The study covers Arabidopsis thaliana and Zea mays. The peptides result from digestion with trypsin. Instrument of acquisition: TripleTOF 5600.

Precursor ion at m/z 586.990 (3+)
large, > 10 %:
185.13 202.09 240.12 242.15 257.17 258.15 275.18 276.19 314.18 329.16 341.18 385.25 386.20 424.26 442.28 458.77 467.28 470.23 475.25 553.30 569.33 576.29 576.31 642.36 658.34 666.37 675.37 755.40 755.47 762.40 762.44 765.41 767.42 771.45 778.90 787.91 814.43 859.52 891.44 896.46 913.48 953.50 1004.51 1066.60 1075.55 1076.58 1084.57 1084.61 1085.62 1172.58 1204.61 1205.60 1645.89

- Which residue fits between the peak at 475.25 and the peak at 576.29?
  Between the peaks lies a gap of 101.04, matching threonine (T), for which the residue mass is 101.05.

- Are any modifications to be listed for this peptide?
  No modifications to list.

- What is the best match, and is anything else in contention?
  {"IAELKEALESVTAEQK": "very strong"}

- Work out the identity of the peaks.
  576.29: y5
762.40: y7
1645.89: y15
891.44: y8
314.18: b3
258.15: y2-17
475.25: y4
1075.55: y10
755.40: b7
778.90: y14-18^2
386.20: y3-18
787.91: y14^2
814.43: y15-18^2
1066.60: b10-18
185.13: b2
658.34: y6-17
675.37: y6
1204.61: y11
1004.51: y9
1084.57: b10
666.37: b6-18
1205.60: y11 iso1

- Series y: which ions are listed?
  y4, y5, y6, y7, y8, y9, y10, y11, y14 and y15.